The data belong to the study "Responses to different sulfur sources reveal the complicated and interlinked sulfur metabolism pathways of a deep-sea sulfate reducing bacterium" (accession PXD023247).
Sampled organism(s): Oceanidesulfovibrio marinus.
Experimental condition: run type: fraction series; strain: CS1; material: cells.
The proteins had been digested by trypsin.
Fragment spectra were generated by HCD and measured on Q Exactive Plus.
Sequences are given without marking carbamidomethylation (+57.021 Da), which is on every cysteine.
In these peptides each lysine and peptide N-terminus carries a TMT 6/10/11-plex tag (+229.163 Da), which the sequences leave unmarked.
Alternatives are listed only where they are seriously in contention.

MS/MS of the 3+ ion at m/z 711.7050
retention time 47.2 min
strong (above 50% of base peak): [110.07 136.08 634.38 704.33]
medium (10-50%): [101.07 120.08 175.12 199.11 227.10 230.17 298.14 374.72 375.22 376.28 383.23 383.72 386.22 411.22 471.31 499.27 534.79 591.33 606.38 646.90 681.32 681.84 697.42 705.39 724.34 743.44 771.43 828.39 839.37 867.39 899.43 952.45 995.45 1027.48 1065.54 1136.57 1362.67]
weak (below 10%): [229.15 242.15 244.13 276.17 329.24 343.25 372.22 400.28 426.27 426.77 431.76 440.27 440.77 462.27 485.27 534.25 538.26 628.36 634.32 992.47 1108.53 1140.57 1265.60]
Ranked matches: {"VAAYHPEAILDWAYER": "very strong"}
Matched intensity: 65% | Cleavages seen: 12 of 15 | Neutral mass: 2132.093 Da | Termini: one end was not made by the enzyme | Order not shown by the fragments: P6-E7, A13-E15
Annotated peaks: {"110.07": "H immonium", "136.08": "Y immonium", "175.12": "y1", "199.11": "internal-PE-CO", "227.10": "internal-PE", "230.17": "intact tag", "298.14": "internal-PEA", "329.24": "b1", "386.22": "b5^2", "400.28": "b2", "411.22": "internal-PEAI", "471.31": "b3", "499.27": "b7^2", "534.79": "b8^2", "538.26": "y4", "591.33": "b9^2", "606.38": "a4", "634.38": "b4", "681.84": "y11^2", "724.34": "y5", "743.44": "a5", "771.43": "b5", "839.37": "y6", "952.45": "y7", "1065.54": "y8", "1136.57": "y9", "1362.67": "y11"}